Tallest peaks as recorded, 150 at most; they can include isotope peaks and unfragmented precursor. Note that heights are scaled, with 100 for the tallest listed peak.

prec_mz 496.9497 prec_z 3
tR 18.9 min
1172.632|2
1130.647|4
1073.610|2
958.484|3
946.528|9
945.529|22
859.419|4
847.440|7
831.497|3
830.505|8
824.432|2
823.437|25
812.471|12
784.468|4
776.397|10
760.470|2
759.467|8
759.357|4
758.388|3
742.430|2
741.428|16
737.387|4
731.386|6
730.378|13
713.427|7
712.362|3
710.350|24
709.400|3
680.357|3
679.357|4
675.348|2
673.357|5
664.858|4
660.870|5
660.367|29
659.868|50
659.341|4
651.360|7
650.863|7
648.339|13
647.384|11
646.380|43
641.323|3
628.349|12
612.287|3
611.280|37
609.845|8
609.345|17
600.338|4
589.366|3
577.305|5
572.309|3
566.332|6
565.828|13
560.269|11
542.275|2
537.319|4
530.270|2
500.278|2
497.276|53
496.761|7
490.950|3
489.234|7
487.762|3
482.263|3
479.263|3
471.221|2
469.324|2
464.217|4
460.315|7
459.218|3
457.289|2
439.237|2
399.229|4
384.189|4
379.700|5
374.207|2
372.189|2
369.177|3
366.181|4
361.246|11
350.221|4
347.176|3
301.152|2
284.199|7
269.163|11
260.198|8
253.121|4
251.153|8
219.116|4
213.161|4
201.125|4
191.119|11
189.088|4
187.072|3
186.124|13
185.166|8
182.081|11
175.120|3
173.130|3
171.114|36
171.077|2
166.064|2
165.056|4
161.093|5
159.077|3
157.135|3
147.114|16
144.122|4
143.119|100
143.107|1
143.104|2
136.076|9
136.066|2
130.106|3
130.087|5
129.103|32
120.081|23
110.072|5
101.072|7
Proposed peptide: AVTSGKDAIGEVTLK (confident, 99%)
PTMs: none
Formula: C64H113N17O23
Cleavages seen: 14 of 14
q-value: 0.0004
Order not shown by the fragments: none
Annotated peaks: y1 (147.114), y2 (260.198), y3 (361.246), y4 (460.315), y5 (589.366), y6 (646.380), y7 (759.467), y8 (830.505), y9 (945.529), y10^2+ (537.319), y11 (1130.647), y11^2+ (565.828), y12^2+ (609.345), y13^2+ (659.868), y14^2+ (709.400), b2 (171.114), b7 (659.341), b8 (730.378), y1-H2O (129.103), y1-NH3 (130.087), y12-H2O^2+ (600.338), y13-H2O^2+ (650.863), b7-H2O (641.323), b8-H2O (712.362), a2 (143.119), prec-H2O^3+ (490.950), internal DA-CO (159.077), internal TS-CO (161.093), internal TS-H2O (171.077), internal VT-CO (173.130), internal GK (186.124), internal DA (187.072), internal TS (189.088), internal VT (201.125), internal GKD (301.152), internal GKDA (372.189), internal TSGK (374.207), internal IGEV (399.229), y1-H2O isotope (130.106), a2 isotope (144.122), y11^2+ isotope (566.332), y12^2+ isotope (609.845), y6 isotope (647.384), y13-H2O^2+ isotope (651.360), y13^2+ isotope (660.367), y13^2+ 2nd isotope (660.870), b8 isotope (731.386), y7 isotope (760.470), y9 isotope (946.528)

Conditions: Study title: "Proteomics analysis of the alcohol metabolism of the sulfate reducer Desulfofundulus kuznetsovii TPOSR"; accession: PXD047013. The biological material was derived from Desulfofundulus sp. TPOSR. The sample: strain: TPOSR (DSM 110707); genome: GCF_011393055.1; material: cells; treatment: methanol (20 mM) as electron donor; time: mid-exponential phase. Enzyme: trypsin. How were the spectra acquired? On Orbitrap Exploris 480, using HCD.